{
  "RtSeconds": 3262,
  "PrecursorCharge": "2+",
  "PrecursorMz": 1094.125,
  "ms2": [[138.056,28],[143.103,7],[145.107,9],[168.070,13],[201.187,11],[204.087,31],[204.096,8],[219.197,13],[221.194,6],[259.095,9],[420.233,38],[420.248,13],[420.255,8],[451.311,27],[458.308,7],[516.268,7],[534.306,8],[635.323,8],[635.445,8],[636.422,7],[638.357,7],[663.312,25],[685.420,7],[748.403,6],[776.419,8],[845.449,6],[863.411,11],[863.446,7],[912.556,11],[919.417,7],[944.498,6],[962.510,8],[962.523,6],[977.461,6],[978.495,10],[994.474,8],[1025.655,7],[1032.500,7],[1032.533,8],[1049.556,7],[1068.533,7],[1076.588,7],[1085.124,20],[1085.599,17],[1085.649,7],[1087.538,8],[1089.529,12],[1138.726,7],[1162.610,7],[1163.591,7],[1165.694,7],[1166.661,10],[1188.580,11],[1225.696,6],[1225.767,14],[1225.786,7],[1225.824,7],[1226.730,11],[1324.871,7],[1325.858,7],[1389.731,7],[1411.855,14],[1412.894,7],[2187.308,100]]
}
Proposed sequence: [iTRAQ8plex]-DNELSVSLLNIQVGLIR
Confidence: confident
PTMs: an iTRAQ 8-plex tag on the N-terminus
Molecular formula: C89[13C]7H167N26[15N]O30
Theoretical neutral mass: 2186.2577 Da
Explained intensity: 29%
Bond coverage: 10 of 16
Order not shown by the fragments: N2-E3, I11-V13, G14-R17
Peak identities: y(4) (458.308), y(8) (912.556), y(9) (1025.655), y(10) (1138.726), y(11) (1225.767), y(13) (1411.855), b(1) (420.233), b(3) (663.312), b(4) (776.419), b(5) (863.446), b(6) (962.510), b(7) (1049.556), b(8) (1162.610), b(10) (1389.731), b(2)-H2O (516.268), b(6)-H2O (944.498), b(7)-NH3 (1032.500), a(3) (635.323), precursor-H2O^2 (1085.124)

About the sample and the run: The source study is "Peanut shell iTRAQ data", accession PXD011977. In terms of species, the sample is from Arachis hypogaea. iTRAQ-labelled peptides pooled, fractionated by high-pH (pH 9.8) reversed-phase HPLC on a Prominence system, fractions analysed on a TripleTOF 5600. Protease for the digest: trypsin. Measured on TripleTOF 5600.